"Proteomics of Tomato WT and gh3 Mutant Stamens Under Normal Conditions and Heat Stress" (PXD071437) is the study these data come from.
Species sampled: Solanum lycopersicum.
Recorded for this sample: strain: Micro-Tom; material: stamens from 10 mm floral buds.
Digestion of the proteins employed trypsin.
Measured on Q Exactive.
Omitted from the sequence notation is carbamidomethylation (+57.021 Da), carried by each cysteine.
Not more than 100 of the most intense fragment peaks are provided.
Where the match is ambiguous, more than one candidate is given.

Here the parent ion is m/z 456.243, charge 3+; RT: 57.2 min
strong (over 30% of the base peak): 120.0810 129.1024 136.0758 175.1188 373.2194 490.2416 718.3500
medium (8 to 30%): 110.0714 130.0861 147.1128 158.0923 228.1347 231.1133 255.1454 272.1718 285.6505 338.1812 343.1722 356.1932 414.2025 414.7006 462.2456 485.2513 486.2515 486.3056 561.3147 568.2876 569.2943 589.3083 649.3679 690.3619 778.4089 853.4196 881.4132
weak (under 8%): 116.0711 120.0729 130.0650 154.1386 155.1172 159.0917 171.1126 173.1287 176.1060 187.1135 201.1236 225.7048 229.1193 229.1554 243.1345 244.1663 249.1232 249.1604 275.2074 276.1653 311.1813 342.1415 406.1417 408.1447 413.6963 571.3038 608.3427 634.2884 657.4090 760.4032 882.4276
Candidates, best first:
1. RGEFVEYIPTR [99%]
Mods: none; Calculated mass: 1365.7041 Da; Bonds covered: 8 of 10; Protein match: Delta(24)-sterol reductase (SSR2, A0A0C6G3Q8); Protein positions: 328-338; Neutral mass: 1365.707 Da; Residues the ladder does not order: R1-E3
Peak annotations:
120.0810 → immonium F
373.2194 → y3
136.0758 → immonium Y
718.3500 → b6
175.1188 → y1
490.2416 → b4
853.4196 → a7
649.3679 → y5
881.4132 → b7
561.3147 → a5
462.2456 → a4
589.3083 → b5
343.1722 → b3
486.3056 → y4
356.1932 → y3-NH3
778.4089 → y6
158.0923 → y1-NH3
568.2876 → y9-H2O^2
187.1135 → y3^2
276.1653 → y2
760.4032 → y6-H2O
201.1236 → internal-VE-CO
571.3038 → b5-H2O
229.1193 → internal-VE